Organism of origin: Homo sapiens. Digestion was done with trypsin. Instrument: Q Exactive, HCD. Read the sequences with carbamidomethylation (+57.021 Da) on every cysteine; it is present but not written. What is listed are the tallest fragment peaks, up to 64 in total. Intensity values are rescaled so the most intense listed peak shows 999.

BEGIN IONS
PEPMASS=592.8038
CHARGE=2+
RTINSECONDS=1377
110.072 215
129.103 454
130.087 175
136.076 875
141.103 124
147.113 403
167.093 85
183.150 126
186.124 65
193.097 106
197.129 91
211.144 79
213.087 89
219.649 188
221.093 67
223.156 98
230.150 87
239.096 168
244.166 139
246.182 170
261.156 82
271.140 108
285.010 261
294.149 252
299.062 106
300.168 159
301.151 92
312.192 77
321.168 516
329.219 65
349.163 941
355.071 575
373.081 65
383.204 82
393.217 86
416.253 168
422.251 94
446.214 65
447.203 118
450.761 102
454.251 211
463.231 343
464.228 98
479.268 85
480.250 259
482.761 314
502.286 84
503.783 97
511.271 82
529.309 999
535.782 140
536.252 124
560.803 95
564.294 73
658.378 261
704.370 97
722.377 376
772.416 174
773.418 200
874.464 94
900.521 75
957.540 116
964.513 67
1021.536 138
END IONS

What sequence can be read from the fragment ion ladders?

A precursor at m/z 592.8038 with charge 2+ means a neutral mass of 1183.593 Da.

y ladder as read from the C-terminus, with water plus a proton (19.018) as the base:
y1 147.113: +128.095 = K
y2 246.182: +99.069 = V
y3 393.217: +147.035 = M(+15.99)
y4 480.250: +87.033 = S
y6 722.377: +242.127 = a mass that would fit E + L/I, or K + N
y? 964.513: +242.136 = a mass that would fit E + L/I, or K + N
y? 1021.536: +57.023 = G
The whole peptide (MH+) lies 163.06 above the last y ion, matching Y

b series (read from the N-terminus; start 1.007, a proton):
b2 221.093: +220.086 = a mass that would fit G + Y
b? 463.231: +242.138 = a mass that would fit E + L/I, or K + N

Partial sequence: YG{242.138}{242.127}SM[Oxidation]VK.

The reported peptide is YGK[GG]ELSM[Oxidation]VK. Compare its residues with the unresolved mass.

- K[GG]: calculated 242.138, observed 242.138
- EL: calculated 242.127, observed 242.127
Peptide mass: 1183.591 Da (calculated).

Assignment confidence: 0.99
Ion assignments: 129.10: y1-18, 130.09: y1-17, 136.08: immonium Y, 147.11: y1, 193.10: a2, 221.09: b2, 246.18: y2, 329.22: y3-64, 393.22: y3, 416.25: y4-64, 450.76: y7-64^2, 463.23: b3, 480.25: y4, 482.76: y7^2, 511.27: y8^2, 560.80: p-64^2, 658.38: y6-64, 704.37: y6-18, 722.38: y6, 900.52: y7-64, 957.54: y8-64, 964.51: y7, 1021.54: y8